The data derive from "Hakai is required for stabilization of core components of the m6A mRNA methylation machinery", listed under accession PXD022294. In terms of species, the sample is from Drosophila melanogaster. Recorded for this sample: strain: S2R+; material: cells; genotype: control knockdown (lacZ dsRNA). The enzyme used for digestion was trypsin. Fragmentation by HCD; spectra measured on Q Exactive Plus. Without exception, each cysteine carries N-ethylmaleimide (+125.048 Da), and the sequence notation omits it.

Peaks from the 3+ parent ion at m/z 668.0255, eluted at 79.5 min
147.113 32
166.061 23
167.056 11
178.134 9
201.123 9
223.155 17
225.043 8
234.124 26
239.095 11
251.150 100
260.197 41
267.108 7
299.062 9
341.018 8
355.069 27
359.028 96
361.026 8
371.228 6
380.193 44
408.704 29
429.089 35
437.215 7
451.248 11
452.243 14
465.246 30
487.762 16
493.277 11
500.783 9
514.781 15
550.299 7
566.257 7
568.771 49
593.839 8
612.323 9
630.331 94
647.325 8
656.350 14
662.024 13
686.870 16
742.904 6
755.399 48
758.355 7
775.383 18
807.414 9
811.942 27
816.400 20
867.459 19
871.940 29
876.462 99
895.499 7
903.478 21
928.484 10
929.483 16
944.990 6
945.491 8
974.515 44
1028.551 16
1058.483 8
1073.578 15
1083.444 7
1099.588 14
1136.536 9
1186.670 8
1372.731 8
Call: LHELHGELVAKQEEEIK
Confidence: very strong, 99%
Modifications: none | Chemical formula: C88H144N24O29 | Precursor error: +0.8 ppm | Intensity explained: 71% | Bonds covered: 15 of 16 | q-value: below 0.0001 | Protein: Nucleoprotein TPR (Mgtor, A1Z8P9) | Location: 978-994 | Species: Drosophila melanogaster
Explained peaks: 147.113 -> y1 | 223.155 -> a2 | 251.150 -> b2 | 260.197 -> y2 | 267.108 -> int HE | 371.228 -> y3-H2O | 380.193 -> b3 | 408.704 -> b7^2 | 437.215 -> int ELHG | 452.243 -> y7^2 | 465.246 -> b8^2 | 487.762 -> y8^2 | 493.277 -> b4 | 514.781 -> b9^2 | 550.299 -> b10^2 | 593.839 -> y10^2 | 612.323 -> b5-H2O | 630.331 -> b5 | 647.325 -> y5 | 662.024 -> prec-H2O^3 | 686.870 -> y12^2 | 742.904 -> b13^2 | 755.399 -> y13^2 | 758.355 -> y6-NH3 | 775.383 -> y6 | 807.414 -> b14^2 | 811.942 -> y14^2 | 816.400 -> b7 | 867.459 -> y15-H2O^2 | 871.940 -> b15^2 | 876.462 -> y15^2 | 903.478 -> y7 | 928.484 -> b16^2 | 929.483 -> b8 | 944.990 -> y16^2 | 945.491 -> y16^2 M+1 | 974.515 -> y8 | 1028.551 -> b9 | 1073.578 -> y9 | 1099.588 -> b10 | 1186.670 -> y10 | 1372.731 -> y12